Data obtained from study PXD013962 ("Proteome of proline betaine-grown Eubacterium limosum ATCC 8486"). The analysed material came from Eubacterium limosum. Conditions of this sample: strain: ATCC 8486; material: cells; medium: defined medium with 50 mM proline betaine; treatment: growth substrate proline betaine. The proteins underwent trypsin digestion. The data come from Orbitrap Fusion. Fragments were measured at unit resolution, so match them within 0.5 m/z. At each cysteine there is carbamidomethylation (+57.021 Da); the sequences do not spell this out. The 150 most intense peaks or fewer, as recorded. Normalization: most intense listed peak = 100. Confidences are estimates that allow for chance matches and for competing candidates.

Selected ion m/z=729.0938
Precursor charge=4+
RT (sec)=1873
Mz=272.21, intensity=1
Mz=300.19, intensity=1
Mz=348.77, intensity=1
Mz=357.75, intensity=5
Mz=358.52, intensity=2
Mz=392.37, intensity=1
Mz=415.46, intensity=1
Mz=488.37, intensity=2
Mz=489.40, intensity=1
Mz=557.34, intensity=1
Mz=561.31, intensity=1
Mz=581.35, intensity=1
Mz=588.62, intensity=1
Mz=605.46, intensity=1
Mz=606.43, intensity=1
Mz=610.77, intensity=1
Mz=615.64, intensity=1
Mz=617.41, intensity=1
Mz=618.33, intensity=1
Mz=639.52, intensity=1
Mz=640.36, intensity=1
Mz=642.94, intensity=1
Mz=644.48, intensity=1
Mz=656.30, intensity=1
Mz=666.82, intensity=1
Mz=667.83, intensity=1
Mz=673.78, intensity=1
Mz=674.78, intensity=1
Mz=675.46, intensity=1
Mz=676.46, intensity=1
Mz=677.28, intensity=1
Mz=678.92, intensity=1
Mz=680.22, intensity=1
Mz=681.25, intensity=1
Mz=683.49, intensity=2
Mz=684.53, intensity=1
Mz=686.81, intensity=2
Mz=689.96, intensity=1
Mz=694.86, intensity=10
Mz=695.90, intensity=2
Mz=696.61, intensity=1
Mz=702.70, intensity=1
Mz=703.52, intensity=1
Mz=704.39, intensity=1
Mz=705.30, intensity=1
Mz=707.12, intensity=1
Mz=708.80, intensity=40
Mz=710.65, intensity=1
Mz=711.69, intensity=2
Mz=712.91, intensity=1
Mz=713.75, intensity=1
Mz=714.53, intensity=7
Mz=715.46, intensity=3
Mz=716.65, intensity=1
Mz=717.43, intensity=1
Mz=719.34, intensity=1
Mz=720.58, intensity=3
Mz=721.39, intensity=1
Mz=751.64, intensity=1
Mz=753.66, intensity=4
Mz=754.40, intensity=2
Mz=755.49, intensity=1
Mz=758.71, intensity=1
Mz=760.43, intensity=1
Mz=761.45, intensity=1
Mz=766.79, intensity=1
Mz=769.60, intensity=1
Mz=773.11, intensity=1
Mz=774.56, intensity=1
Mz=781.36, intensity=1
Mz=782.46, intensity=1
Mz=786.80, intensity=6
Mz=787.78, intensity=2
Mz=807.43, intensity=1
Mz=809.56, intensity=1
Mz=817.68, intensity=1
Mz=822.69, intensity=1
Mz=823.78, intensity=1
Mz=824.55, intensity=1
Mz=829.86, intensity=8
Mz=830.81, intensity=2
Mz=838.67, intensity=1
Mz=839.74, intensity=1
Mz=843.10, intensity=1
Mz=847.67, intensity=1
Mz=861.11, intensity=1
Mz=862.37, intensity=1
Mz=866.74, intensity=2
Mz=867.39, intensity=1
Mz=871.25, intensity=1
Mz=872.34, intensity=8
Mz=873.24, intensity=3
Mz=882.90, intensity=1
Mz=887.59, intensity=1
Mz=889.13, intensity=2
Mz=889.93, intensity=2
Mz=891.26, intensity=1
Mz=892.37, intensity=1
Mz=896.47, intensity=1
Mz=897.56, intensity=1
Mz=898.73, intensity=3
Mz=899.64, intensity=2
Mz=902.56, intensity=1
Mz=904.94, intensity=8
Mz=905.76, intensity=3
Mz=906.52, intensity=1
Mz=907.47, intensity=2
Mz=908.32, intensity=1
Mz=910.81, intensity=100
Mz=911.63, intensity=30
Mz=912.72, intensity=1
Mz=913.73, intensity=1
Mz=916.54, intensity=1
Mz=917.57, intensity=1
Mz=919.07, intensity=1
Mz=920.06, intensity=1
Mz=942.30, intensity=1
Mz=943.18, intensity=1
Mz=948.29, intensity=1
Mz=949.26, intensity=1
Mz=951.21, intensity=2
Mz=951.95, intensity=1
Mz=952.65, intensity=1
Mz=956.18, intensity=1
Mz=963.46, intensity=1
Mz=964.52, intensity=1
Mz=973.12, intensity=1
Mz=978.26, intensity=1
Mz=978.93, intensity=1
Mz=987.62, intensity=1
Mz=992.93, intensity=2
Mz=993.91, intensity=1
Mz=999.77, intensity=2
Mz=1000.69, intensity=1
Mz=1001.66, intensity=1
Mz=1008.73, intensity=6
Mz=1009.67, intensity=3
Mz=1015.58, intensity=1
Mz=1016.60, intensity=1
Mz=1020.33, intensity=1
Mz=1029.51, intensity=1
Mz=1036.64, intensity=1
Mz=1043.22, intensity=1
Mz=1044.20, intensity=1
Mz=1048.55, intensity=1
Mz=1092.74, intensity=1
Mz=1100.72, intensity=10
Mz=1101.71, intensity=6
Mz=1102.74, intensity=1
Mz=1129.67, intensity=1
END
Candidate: AIDQEVVTLM[Oxidation]HSTHMGCASDPESILR
Confidence: medium
Next best: AIDQEVVTLMHSTHM[Oxidation]GCASDPESILR, very low
Measured neutral mass: 2912.346 Da
Peak labels (first sequence):
  357.75 y6²⁺
  488.37 y4
  489.40 y4 M+1
  714.53 y6
  715.46 y6 M+1
  720.58 y19³⁺
  753.66 y20³⁺
  786.80 y21³⁺
  829.86 y22³⁺ or y7
  872.34 y23³⁺
  910.81 y24³⁺
  1100.72 b20²⁺